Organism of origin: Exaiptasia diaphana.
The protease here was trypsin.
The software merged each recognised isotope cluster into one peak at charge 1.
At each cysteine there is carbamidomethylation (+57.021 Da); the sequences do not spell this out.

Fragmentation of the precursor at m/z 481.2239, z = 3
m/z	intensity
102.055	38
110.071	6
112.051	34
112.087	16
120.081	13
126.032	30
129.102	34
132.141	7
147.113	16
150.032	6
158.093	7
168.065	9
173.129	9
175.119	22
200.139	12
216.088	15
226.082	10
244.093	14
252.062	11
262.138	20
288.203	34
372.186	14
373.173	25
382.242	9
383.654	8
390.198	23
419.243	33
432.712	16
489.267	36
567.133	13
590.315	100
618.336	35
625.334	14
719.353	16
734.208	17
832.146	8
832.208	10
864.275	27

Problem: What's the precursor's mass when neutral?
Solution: It comes to 1440.650 Da, via (m/z − 1.00728) × 3.

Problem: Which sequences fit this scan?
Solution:
1) AKS(+79.97)INEETVQDK, 99%

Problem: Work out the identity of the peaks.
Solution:
| m/z | ion |
|---|---|
| 147.113 | y1 |
| 262.138 | y2 |
| 390.198 | y3 |
| 489.267 | y4 |
| 590.315 | y5 |
| 719.353 | y6 |
| 200.139 | b2 |
| 129.102 | y1-H2O |
| 372.186 | y3-H2O |
| 373.173 | y3-NH3 |
| 382.242 | b4-H3PO4 |
| 625.334 | b6-H3PO4 |
| 102.055 | Imm-E |

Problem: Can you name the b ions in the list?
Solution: b2.